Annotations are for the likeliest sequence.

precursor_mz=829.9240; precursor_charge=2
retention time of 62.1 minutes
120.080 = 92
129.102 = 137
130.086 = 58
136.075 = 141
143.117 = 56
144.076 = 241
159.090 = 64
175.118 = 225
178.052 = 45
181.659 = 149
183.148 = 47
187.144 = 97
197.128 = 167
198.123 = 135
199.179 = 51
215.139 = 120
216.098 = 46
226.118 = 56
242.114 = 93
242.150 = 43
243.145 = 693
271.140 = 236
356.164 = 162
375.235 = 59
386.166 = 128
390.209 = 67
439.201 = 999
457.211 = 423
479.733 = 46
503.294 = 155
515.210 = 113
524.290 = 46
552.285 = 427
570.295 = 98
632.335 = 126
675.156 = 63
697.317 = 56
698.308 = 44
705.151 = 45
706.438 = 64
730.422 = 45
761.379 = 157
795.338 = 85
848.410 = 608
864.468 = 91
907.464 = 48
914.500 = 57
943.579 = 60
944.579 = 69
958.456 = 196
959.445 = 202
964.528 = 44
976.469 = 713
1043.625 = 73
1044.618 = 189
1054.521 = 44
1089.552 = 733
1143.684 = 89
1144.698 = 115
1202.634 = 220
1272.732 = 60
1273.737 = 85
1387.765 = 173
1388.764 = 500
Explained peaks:
* 439.20 = b4-H2O
* 1089.55 = y9
* 976.47 = y8
* 848.41 = y7
* 552.29 = b5-H2O
* 457.21 = b4
* 175.12 = y1
* 1202.63 = y10
* 959.45 = y8-NH3
* 958.46 = y8-H2O
* 197.13 = int LT-H2O
* 356.16 = b3
* 761.38 = y6
* 503.29 = y4
* 632.34 = y5
* 215.14 = int LT
* 570.30 = b5
* 187.14 = int LT-CO
* 375.24 = y3
* 479.73 = y8-H2O++
* 216.10 = int QS
* 242.15 = int LQ
ID: C(pyrocam)VLTLLQSEEQTVR (likely, 70%)
Precursor neutral mass: 1657.833 Da

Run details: Organism(s): Mus musculus. Recorded for this sample: material: keratinocytes; genotype: Cre-inducible TurboID-MAP3K1 transgenic. Digestion protease: trypsin. Mass spectrometer: Orbitrap Eclipse. Fragmentation method: HCD.